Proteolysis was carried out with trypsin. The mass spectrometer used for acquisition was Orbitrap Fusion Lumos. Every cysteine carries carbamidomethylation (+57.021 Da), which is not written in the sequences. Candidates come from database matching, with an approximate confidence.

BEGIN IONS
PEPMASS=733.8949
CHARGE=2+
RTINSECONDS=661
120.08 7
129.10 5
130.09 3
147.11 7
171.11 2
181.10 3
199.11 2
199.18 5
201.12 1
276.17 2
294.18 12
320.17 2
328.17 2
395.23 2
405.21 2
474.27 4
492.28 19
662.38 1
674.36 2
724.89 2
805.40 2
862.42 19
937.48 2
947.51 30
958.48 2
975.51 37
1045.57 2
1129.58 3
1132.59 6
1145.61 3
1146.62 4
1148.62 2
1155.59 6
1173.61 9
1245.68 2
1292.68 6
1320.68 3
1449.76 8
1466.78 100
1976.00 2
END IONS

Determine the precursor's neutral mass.
Evaluating 2 × (m/z − 1.00728) gives 1465.775 Da.

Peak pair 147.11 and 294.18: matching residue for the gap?
The observed gap, 147.07, agrees with the residue mass of phenylalanine (F), 147.07.

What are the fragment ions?
y1 +K 147.11, y2 +F 294.18, y3 +T 395.23, y4 +P 492.28, y6 +GL 662.38, y9 +SGM 937.48, b2 +RY 320.17, b6 674.36, b7 +M 805.40, b8 +G 862.42, b9 +L 975.51, b11 +PT 1173.61, b12 +F 1320.68, y1-H2O 129.10, y1-NH3 130.09, y2-H2O 276.17, y4-H2O 474.27, y12-H2O 1292.68, b9-NH3 958.48, b11-H2O 1155.59, a9 947.51, a11 1145.61, precursor-H2O++ 724.89, precursor 1466.78, internal-GL 171.11, internal-PT-H2O 181.10, internal-PT 199.11, internal-LS 201.12, F immonium 120.08

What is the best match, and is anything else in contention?
RYPLSGMGLPTFK (near certain)

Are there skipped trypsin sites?
1 altogether: after R1.